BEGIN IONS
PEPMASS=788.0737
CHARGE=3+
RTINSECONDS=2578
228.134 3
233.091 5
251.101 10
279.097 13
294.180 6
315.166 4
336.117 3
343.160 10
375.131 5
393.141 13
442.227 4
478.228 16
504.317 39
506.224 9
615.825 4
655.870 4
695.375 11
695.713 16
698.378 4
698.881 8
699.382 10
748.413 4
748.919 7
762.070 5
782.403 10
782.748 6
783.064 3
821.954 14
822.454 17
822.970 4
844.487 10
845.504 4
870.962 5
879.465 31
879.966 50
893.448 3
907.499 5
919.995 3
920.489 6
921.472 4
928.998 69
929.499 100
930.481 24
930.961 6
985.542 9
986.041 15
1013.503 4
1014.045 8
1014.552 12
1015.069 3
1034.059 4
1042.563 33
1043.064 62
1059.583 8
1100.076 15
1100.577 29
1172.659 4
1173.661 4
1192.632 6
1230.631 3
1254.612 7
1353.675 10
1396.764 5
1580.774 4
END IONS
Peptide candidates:
1. YDGGIVDFVSHLNTPKDPLFK (secure)
Chemical formula: C110H164N26O32
Calculated mass: 2361.2005 Da
Share of listed intensity explained: 85%
Backbone bonds with an ion: 14 of 20
From protein: DNA topoisomerase (ATP-hydrolyzing) (gyrBR, A0A0D8FW09)
Precursor neutral mass: 2361.199 Da
Order not shown by the fragments: S10-H11, N13-T14, P15-D17, P18-L19, F20-K21
Peak identities:
ion	m/z
y2	294.180
y4	504.317
y7	844.487
y9	1059.583
y10	1172.659
y12	1396.764
y12++	698.881
y13++	748.413
y14++	821.954
y15++	879.465
y16++	928.998
y17++	985.542
y18++	1014.045
y19++	1042.563
y19+++	695.375
y20++	1100.076
b2	279.097
b3	336.117
b4	393.141
b5	506.224
y15-NH3++	870.962
y16-H2O++	919.995
y16-NH3++	920.489
y19-NH3++	1034.059
b4-H2O	375.131
a2	251.101
a5	478.228
parent-NH3+++	782.403
int(LN)	228.134
int(DGGI)	343.160
int(TPKD)	442.227
y19+++ isotope	695.713
y12++ isotope	699.382
y13++ isotope	748.919
y14++ isotope	822.454
y15++ isotope	879.966
y16++ isotope	929.499
y17++ isotope	986.041
y18++ isotope	1014.552
y19++ isotope	1043.064
y20++ isotope	1100.577
y10 isotope	1173.661

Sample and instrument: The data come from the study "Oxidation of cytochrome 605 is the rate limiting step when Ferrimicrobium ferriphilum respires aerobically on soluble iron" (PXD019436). Taxon: Ferrimicrobium acidiphilum DSM 19497. Conditions of this sample: strain: DSM 19497; material: cells. Proteins were proteolysed with trypsin. Fragmentation was carried out by HCD, with Orbitrap Fusion as the instrument.